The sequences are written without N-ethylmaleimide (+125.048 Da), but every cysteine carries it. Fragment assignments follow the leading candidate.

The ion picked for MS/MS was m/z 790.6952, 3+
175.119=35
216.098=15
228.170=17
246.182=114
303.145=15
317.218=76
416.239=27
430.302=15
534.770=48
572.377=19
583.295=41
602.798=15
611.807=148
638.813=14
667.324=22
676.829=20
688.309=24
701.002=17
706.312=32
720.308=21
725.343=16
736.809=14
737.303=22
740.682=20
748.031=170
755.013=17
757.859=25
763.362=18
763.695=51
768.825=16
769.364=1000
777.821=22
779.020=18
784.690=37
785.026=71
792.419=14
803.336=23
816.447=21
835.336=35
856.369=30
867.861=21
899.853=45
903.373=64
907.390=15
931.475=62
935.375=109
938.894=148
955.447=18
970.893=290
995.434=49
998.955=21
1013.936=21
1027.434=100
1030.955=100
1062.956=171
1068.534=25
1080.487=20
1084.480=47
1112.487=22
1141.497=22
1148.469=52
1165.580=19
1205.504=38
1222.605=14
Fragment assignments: 228.170 [y2-H2O], 246.182 [y2], 303.145 [b2-NH3], 317.218 [y3], 430.302 [y4], 534.770 [y10++], 572.377 [y6], 583.295 [y11++], 602.798 [y12-H2O++], 611.807 [y12++], 667.324 [y13-H2O++], 720.308 [b11++], 757.859 [y14++], 769.364 [precursor-CH4SO+++], 777.821 [b12++], 784.690 [precursor-H2O+++], 785.026 [precursor-NH3+++], 816.447 [y8], 835.336 [b13++], 856.369 [b6], 899.853 [b14++], 931.475 [y9], 935.375 [b15++], 970.893 [b16++], 1027.434 [b17++], 1062.956 [b18++], 1068.534 [y10], 1084.480 [b8-CH4SO], 1112.487 [b19++], 1141.497 [b9-CH4SO], 1148.469 [b8], 1165.580 [y11], 1205.504 [b9], 1222.605 [y12]
Possible identities:
#1 YRM[Oxidation]EM[Oxidation]LYEGPHDDEAAIAVK (confidence 99%)
Monoisotopic mass: 2369.0668 Da
Matched intensity: 73%
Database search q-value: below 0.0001
Source protein: Eukaryotic translation elongation factor 2 (eEF2, P13060)
Protein positions: 353-372

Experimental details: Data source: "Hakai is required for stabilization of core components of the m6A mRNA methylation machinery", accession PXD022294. This sample is of Drosophila melanogaster origin. Digested with trypsin. Fragment spectra were generated by HCD and measured on Q Exactive Plus.